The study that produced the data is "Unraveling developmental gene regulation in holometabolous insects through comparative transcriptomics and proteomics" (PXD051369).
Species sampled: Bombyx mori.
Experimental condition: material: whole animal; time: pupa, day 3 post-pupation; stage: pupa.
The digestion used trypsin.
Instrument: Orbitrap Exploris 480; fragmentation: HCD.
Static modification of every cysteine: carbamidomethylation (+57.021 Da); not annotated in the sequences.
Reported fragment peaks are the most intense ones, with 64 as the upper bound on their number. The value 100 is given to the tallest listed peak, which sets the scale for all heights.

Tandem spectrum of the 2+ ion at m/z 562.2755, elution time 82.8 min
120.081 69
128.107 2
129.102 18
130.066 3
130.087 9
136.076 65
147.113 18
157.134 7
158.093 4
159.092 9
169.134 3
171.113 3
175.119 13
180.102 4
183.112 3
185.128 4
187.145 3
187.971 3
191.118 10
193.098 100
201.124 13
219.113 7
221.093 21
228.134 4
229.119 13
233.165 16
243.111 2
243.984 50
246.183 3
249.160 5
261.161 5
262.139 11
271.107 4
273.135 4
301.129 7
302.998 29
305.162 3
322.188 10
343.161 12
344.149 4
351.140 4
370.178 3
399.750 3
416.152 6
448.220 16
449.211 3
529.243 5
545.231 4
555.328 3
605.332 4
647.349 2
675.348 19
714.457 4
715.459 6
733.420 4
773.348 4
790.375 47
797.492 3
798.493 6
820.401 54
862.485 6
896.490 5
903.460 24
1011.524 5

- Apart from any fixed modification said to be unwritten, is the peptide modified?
  Nope.

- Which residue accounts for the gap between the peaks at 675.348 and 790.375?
  Gap: 115.027 | Match: aspartate (D) | Residue mass: 115.027

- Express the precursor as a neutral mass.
  The calculation (m/z − 1.00728) × 2 returns 1122.536 Da.

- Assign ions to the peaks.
  y1 +K = 147.113 | y2 +D = 262.139 | y3 +W = 448.220 | y5 +IN = 675.348 | y6 +D = 790.375 | y7 +I = 903.460 | b2 +GY = 221.093 | y1-H2O = 129.102 | y1-NH3 = 130.087 | y6-NH3 = 773.348 | a2 = 193.098 | ID-CO internal = 201.124 | IN internal = 228.134 | ID internal = 229.119 | NW-CO internal = 273.135 | NW internal = 301.129 | DIN internal = 343.161 | DINW internal = 529.243 | imm(Y) = 136.076 | imm(W) = 159.092

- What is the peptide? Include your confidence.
  GYIDINWDK
Assignment confidence: 99%
Other possibilities: none